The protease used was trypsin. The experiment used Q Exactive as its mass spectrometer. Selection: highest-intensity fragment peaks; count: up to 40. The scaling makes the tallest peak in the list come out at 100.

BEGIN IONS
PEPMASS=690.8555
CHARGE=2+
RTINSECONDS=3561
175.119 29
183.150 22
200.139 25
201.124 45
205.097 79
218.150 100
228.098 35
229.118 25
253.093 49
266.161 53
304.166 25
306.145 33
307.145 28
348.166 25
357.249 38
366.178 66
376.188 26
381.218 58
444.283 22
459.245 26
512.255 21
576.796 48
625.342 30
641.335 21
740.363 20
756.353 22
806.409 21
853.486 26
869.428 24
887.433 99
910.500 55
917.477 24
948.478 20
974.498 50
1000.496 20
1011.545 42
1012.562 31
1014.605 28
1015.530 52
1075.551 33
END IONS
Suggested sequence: LDHKFDLMYAK
P(correct): 75%
Also possible: IDHKFDLMYAK - 25%
The sequence fits with Ile and with Leu.
Measured neutral mass: 1379.696 Da
Peaks accounted for for the leading candidate: y2-H2O+ = 200.139, a2+ = 201.124, y2+ = 218.150, b2+ = 229.118, internal DH = 253.093, internal HK = 266.161, b3-H2O+ = 348.166, b3+ = 366.178, internal FDL = 376.188, y3+ = 381.218, y4+ = 512.255, y9++ = 576.796, y5+ = 625.342, b5+ = 641.335, y6+ = 740.363, y7-H2O+ = 869.428, y7+ = 887.433, b8+ = 1000.496, y8+ = 1015.530